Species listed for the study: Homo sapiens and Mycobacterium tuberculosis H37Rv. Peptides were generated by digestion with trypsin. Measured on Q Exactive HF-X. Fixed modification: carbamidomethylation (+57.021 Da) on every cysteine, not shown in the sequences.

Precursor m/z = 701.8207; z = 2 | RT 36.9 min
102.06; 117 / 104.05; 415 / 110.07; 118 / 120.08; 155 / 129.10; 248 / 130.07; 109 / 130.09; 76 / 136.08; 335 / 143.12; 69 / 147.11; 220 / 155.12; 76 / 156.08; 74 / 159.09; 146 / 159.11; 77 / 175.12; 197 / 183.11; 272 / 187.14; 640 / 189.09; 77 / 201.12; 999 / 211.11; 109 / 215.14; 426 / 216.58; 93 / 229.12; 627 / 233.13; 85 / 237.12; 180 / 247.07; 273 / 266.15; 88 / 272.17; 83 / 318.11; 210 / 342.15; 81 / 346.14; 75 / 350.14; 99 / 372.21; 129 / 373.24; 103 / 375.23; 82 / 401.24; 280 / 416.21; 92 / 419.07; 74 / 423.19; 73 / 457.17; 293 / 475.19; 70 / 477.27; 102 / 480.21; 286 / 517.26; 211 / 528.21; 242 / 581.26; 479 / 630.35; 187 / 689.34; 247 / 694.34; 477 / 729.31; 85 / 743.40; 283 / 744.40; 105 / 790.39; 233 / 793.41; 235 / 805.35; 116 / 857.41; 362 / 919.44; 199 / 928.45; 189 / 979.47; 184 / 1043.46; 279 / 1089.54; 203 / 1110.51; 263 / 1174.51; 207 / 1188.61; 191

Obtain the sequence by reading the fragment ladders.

The precursor is at m/z 701.8207, its charge is 2+, and its neutral mass is 1401.627 Da.

The y ladder begins at 19.018 (water plus a proton) and is read from the C-terminus:
y1 147.11: +128.09 = K
y3 423.19: +276.08 = a gap, perhaps E + M(+15.99)
y4 480.21: +57.02 = G
y5 581.26: +101.05 = T
y6 694.34: +113.08 = L/I
y7 857.41: +163.07 = Y
y8 928.45: +71.04 = A
y9 1043.46: +115.01 = D
y10 1174.51: +131.05 = M
MH+ - last y ion: 228.12 = a gap, perhaps D + L/I, or E + V

b ladder (N-terminus first), start = proton (1.007):
b2 229.12: +228.11 = a gap, perhaps D + L/I, or E + V, or M + P
b4 475.19: +246.07 = a gap, perhaps D + M

These steps get as far as <228.11>MDAYLTG<276.08>K, leaving the gaps open. Read L as L or I.

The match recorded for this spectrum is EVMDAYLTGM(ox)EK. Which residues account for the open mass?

EV accounts for the 228.11 gap (calc. 228.111).
M(ox)E accounts for the 276.08 gap (calc. 276.078).
Peptide mass: 1401.616 Da (calculated).

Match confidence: 0.90
Labelled peaks:
y1 147.11
y3 423.19
y4 480.21
y5 581.26
y6 694.34
y7 857.41
y8 928.45
y9 1043.46
y10 1174.51
b2 229.12
b4 475.19
y1-H2O 129.10
y1-NH3 130.09
y4-CH4SO 416.21
y5-CH4SO 517.26
y6-CH4SO 630.35
y7-CH4SO 793.41
y9-CH4SO 979.47
y10-CH4SO 1110.51
b2-H2O 211.11
b3-H2O 342.15
b4-H2O 457.17
b5-H2O 528.21
a1 102.06
a2 201.12
MD internal 247.07
MDA internal 318.11
VMD internal 346.14
DAY internal 350.14
Imm-M 104.05
Imm-Y 136.08
Probably co-isolated: TIVGLETPDSGSVK/2 at m/z 701.88, with b2 215.14, y5 477.27, y7 689.34, y8 790.39, y9 919.44, y11 1089.54, y12 1188.61